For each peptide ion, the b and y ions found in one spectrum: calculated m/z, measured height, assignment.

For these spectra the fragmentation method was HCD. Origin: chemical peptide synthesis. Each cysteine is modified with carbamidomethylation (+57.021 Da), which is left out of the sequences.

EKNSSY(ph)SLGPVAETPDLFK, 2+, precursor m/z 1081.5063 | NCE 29
* 294.181;8 <y2>
* 372.188;10 <b3>
* 407.265;28 <y3>
* 459.220;7 <b4>
* 619.345;79 <y5>
* 720.393;45 <y6>
* 820.864;8 <b15^2>
* 849.435;11 <y7>
* 920.472;56 <y8>
* 989.398;21 <b8>
* 1046.419;10 <b9>
* 1116.594;47 <y10>
* 1173.615;100 <y11>
* 1242.540;10 <b11>
* 1286.699;10 <y12>
* 1373.731;14 <y13>
* 1442.620;9 <b13>
* 1755.747;9 <b16>

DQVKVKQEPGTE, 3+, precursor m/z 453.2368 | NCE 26
* 148.060;100 <y1>
* 244.093;77 <b2>
* 249.108;21 <y2>
* 306.130;2 <y3>
* 343.161;17 <b3>
* 403.182;10 <y4>
* 413.743;2 <b7^2>
* 471.256;1 <b4>
* 478.264;13 <b8^2>
* 508.275;9 <y9^2>
* 526.790;6 <b9^2>
* 555.301;37 <b10^2>
* 557.809;39 <y10^2>
* 570.325;7 <b5>
* 605.825;57 <b11^2>
* 788.378;1 <y7>
* 826.478;1 <b7>
* 887.447;2 <y8>
* 955.521;3 <b8>

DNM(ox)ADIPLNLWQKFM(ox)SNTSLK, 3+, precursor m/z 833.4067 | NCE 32
* 147.113;8 <y1>
* 230.077;28 <b2>
* 260.197;6 <y2>
* 347.229;9 <y3>
* 377.113;43 <b3>
* 448.150;8 <b4>
* 448.277;6 <y4>
* 536.279;3 <y9^2>
* 562.320;4 <y5>
* 563.177;15 <b5>
* 600.308;2 <y10^2>
* 649.352;11 <y6>
* 676.261;3 <b6>
* 693.348;6 <y11^2>
* 749.890;3 <y12^2>
* 778.382;1 <b13^2>
* 796.387;8 <y7>
* 806.911;12 <y13^2>
* 863.453;6 <y14^2>
* 911.980;100 <y15^2>
* 943.455;15 <y8>
* 968.522;20 <y16^2>
* 1026.035;14 <y17^2>
* 1061.554;14 <y18^2>
* 1071.550;13 <y9>
* 1199.609;10 <y10>
* 1385.688;11 <y11>
* 1498.772;2 <y12>
* 1612.815;2 <y13>

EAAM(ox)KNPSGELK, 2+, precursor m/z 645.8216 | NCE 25
* 147.113;31 <y1>
* 201.087;8 <b2>
* 260.197;69 <y2>
* 272.124;14 <b3>
* 389.239;2 <y3>
* 419.159;20 <b4>
* 436.745;1 <y8^2>
* 446.261;15 <y4>
* 510.263;33 <y9^2>
* 516.227;12 <b10^2>
* 533.293;3 <y5>
* 545.782;93 <y10^2>
* 547.254;13 <b5>
* 572.769;8 <b11^2>
* 581.300;55 <y11^2>
* 630.346;100 <y6>
* 661.297;29 <b6>
* 744.389;84 <y7>
* 872.484;46 <y8>
* 902.404;3 <b9>
* 1019.519;13 <y9>
* 1031.446;33 <b10>
* 1090.556;12 <y10>
* 1144.530;20 <b11>

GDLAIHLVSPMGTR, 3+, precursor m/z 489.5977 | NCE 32
* 173.056;21 <b2>
* 175.119;14 <y1>
* 232.618;1 <y4^2>
* 276.167;2 <y2>
* 281.144;76 <y5^2>
* 286.140;22 <b3>
* 324.660;11 <y6^2>
* 333.188;49 <y3>
* 357.177;9 <b4>
* 464.229;60 <y4>
* 470.261;2 <b5>
* 499.266;85 <y9^2>
* 555.808;14 <y10^2>
* 561.281;100 <y5>
* 591.327;33 <y11^2>
* 607.320;17 <b6>
* 647.869;29 <y12^2>
* 648.313;96 <y6>
* 705.382;1 <y13^2>
* 720.404;23 <b7>
* 747.382;87 <y7>
* 819.472;11 <b8>
* 860.466;74 <y8>
* 906.504;7 <b9>
* 997.525;14 <y9>
* 1110.609;1 <y10>

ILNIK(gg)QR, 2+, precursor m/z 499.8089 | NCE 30
* 175.119;5 <y1>
* 227.175;23 <b2>
* 303.178;11 <y2>
* 329.703;4 <y4^2>
* 341.218;16 <b3>
* 386.725;6 <y5^2>
* 443.267;11 <y6^2>
* 454.302;1 <b4>
* 545.315;36 <y3>
* 658.399;22 <y4>
* 772.442;100 <y5>
* 885.526;20 <y6>

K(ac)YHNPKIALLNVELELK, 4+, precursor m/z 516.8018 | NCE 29
* 147.113;11 <y1>
* 251.665;5 <y4^2>
* 260.197;30 <y2>
* 293.143;2 <b4^2>
* 365.721;4 <y6^2>
* 389.239;9 <y3>
* 405.716;5 <b6^2>
* 462.259;5 <b7^2>
* 471.235;9 <b3>
* 478.614;1 <b12^3>
* 497.777;14 <b8^2>
* 502.324;54 <y4>
* 554.319;100 <b9^2>
* 585.278;14 <b4>
* 610.861;36 <b10^2>
* 631.366;60 <y5>
* 667.883;26 <b11^2>
* 717.417;4 <b12^2>
* 730.435;25 <y6>
* 810.426;5 <b6>
* 844.477;12 <y7>
* 923.510;5 <b7>

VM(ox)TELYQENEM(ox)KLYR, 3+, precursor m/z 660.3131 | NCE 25
* 175.119;2 <y1>
* 247.111;21 <b2>
* 338.182;2 <y2>
* 348.159;4 <b3>
* 451.266;2 <y3>
* 477.201;3 <b4>
* 485.245;2 <y7^2>
* 549.766;2 <y8^2>
* 590.285;2 <b5>
* 613.795;4 <y9^2>
* 695.327;16 <y10^2>
* 751.869;16 <y11^2>
* 816.390;15 <y12^2>
* 866.914;100 <y13^2>
* 940.432;13 <y14^2>
* 969.482;2 <y7>
* 1098.525;1 <y8>

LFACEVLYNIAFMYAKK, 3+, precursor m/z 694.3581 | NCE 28
* 147.113;6 <y1>
* 261.160;50 <b2>
* 275.208;4 <y2>
* 332.197;10 <b3>
* 346.245;6 <y3>
* 429.731;4 <y7^2>
* 509.308;8 <y4>
* 543.294;2 <y9^2>
* 621.270;4 <b5>
* 624.826;6 <y10^2>
* 640.349;10 <y5>
* 681.368;10 <y11^2>
* 720.339;10 <b6>
* 730.902;12 <y12^2>
* 787.417;25 <y6>
* 795.423;19 <y13^2>
* 833.423;8 <b7>
* 858.454;35 <y7>
* 875.439;35 <y14^2>
* 910.957;100 <y15^2>
* 971.538;8 <y8>
* 984.492;21 <y16^2>
* 996.486;4 <b8>
* 1085.581;15 <y9>
* 1110.529;6 <b9>
* 1248.645;17 <y10>
* 1361.729;10 <y11>
* 1460.797;2 <y12>

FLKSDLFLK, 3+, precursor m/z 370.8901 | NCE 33
* 147.113;100 <y1>
* 204.136;5 <y3^2>
* 260.197;68 <y2>
* 261.160;30 <b2>
* 296.160;4 <b5^2>
* 389.255;4 <b3>
* 407.265;42 <y3>
* 425.755;19 <y7^2>
* 426.237;7 <b7^2>
* 476.287;6 <b4>
* 520.349;14 <y4>
* 591.314;32 <b5>
* 635.376;8 <y5>
* 704.398;21 <b6>
* 722.408;79 <y6>
* 850.503;13 <y7>

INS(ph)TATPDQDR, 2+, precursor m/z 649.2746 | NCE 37
* 175.119;21 <y1>
* 228.134;13 <b2>
* 290.146;4 <y2>
* 315.646;6 <y5^2>
* 366.170;2 <y6^2>
* 395.133;2 <b3>
* 418.204;31 <y3>
* 452.212;2 <y8^2>
* 533.231;7 <y4>
* 630.284;100 <y5>
* 731.332;43 <y6>
* 802.369;39 <y7>
* 903.417;16 <y8>
* 1070.415;4 <y9>